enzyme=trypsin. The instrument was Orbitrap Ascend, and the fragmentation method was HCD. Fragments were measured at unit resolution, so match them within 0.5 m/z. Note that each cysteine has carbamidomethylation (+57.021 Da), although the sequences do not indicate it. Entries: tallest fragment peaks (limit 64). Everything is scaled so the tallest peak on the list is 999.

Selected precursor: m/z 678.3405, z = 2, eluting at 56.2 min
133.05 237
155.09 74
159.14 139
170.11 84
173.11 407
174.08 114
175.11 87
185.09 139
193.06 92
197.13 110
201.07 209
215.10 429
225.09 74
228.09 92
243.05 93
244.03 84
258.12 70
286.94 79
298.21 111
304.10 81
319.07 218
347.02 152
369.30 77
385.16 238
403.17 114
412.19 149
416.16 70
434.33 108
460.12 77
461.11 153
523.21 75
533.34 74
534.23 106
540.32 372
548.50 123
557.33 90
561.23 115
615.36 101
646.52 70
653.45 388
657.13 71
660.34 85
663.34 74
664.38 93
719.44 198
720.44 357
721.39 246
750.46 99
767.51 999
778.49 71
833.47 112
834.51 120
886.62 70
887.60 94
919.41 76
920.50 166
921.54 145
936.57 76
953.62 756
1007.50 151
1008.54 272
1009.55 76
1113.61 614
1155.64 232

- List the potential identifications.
  EICWNLQNIR[+10.0083]
Confidence: confident

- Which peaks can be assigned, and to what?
  * 159.14 = Imm-W
* 185.09 = y1
* 215.10 = a2
* 225.09 = b2-H2O
* 243.05 = b2
* 298.21 = y2
* 385.16 = b3-H2O
* 403.17 = b3
* 412.19 = y3
* 523.21 = y4-NH3
* 540.32 = y4
* 557.33 = y8²⁺
* 561.23 = a4
* 653.45 = y5
* 750.46 = y6-NH3
* 767.51 = y6
* 936.57 = y7-NH3
* 953.62 = y7
* 1113.61 = y8